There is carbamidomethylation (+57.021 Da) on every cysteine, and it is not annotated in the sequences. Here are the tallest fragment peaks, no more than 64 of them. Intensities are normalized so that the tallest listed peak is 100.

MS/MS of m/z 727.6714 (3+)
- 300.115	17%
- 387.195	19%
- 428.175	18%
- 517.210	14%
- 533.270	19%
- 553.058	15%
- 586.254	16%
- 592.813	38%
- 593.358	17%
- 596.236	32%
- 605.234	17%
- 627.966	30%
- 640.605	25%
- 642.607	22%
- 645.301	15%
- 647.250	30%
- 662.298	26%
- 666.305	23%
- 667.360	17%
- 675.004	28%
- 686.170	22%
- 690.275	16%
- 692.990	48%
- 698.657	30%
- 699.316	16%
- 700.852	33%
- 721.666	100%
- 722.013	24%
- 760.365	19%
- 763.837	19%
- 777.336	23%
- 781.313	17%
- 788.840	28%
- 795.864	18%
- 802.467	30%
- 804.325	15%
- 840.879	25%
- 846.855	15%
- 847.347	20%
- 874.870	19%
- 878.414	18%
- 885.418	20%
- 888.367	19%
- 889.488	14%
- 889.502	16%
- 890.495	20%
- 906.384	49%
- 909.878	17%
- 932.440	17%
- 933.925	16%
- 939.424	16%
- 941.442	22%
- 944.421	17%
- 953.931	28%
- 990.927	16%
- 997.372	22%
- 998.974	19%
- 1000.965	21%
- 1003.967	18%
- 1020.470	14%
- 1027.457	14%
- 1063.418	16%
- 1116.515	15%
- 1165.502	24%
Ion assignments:
- 300.115: b3
- 428.175: b4
- 592.813: y11^2
- 596.236: b11^2
- 627.966: y17^3
- 666.305: y18^3
- 690.275: b13^2
- 698.657: y19^3
- 700.852: y13^2
- 721.666: parent-H2O^3
- 760.365: y14-H2O^2
- 781.313: b7
- 802.467: y7
- 847.347: b16^2
- 888.367: b17-NH3^2
- 889.502: y8
- 932.440: y17-H2O^2
- 941.442: y17^2
- 944.421: b18-H2O^2
- 997.372: b9
- 998.974: y18^2
Sequences that fit:
1. SPDQSEHTDGHTSVQSVIEK (confidence 90%)
Mods: none
Monoisotopic mass: 2179.9982 Da
Precursor mass error: -2.7 ppm
Share of listed intensity explained: 38%
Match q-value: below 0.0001
Species: Homo sapiens
Observed mass: 2179.992 Da
Order not fixed by the main ion series: S5-H7, T8-D9, G10-H11, V14-S16, V17-K20

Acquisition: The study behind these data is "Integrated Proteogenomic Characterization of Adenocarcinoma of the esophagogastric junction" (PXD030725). organism=Homo sapiens. For digestion, trypsin was used. The peptides were measured on autoflex.